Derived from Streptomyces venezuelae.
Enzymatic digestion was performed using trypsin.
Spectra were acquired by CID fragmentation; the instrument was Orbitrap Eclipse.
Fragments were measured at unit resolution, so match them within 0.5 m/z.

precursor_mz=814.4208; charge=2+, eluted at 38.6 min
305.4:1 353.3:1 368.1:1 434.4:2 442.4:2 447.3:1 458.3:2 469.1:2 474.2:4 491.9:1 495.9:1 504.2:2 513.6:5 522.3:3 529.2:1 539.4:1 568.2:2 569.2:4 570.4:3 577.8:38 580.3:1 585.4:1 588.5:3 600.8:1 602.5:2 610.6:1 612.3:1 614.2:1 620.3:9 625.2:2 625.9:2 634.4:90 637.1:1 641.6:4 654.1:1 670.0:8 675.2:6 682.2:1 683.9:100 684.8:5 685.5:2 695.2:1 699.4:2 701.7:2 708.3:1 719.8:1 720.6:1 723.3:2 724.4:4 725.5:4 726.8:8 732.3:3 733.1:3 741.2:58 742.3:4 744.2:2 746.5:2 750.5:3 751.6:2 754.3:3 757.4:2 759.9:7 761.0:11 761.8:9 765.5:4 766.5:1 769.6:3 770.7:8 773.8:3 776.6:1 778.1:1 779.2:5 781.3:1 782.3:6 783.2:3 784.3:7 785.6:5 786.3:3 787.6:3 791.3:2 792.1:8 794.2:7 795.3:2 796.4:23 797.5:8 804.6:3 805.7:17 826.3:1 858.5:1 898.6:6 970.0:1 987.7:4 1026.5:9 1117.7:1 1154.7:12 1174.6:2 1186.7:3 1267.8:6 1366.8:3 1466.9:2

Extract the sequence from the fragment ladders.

Precursor at m/z 814.4208 and 2+, hence neutral mass 1626.827 Da.

y ladder as read from the C-terminus, with water plus a proton (19.018) as the base:
y(n) 474.2: +455.2 = an unassigned stretch
y(n) 602.5: +128.3 = Q
y(n) 987.7: +385.2 = an unassigned stretch
y(n) 1186.7: +199.0 = a gap that may be A + Q (this step gives no order)
Between the last y ion and the whole peptide (MH+): 441.1 = H with the terminal +304.21

In the b series, reading runs from the N-terminus and begins at a proton (1.007):
b(n) 641.6: +640.6 = an unassigned stretch
b(n) 770.7: +129.1 = E
b(n) 898.6: +127.9 = Q
b(n) 1026.5: +127.9 = Q
b(n) 1154.7: +128.2 = Q
b(n) 1267.8: +113.1 = L/I
b(n) 1366.8: +99.0 = V
MH+ minus water minus the last b ion: 243.0 = a gap that may be D + Q, or E + N, or G + W, or R + S (this step gives no order)

That gives [TMTpro]-H<199.0>EQQQLV<243.0>; these steps do not settle the rest. Read L as L or I.

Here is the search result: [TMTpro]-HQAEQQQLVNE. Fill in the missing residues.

Gap 199.0 -> QA (199.096)
Gap 243.0 -> NE (243.086)
Calculated mass 1626.829 Da; observed 1626.827 Da.

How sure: near certain, 99%
Peak labels:
- b9^2, 683.9
- b8^2, 634.4
- b10^2, 741.2
- b7^2, 577.8
- precursor-H2O^2, 805.7
- b7, 1154.7
- b6, 1026.5
- b4, 770.7
- b5, 898.6
- b8, 1267.8
- b3, 641.6
- y8, 987.7
- y4, 474.2
- y10, 1186.7
- b9, 1366.8
- y5, 602.5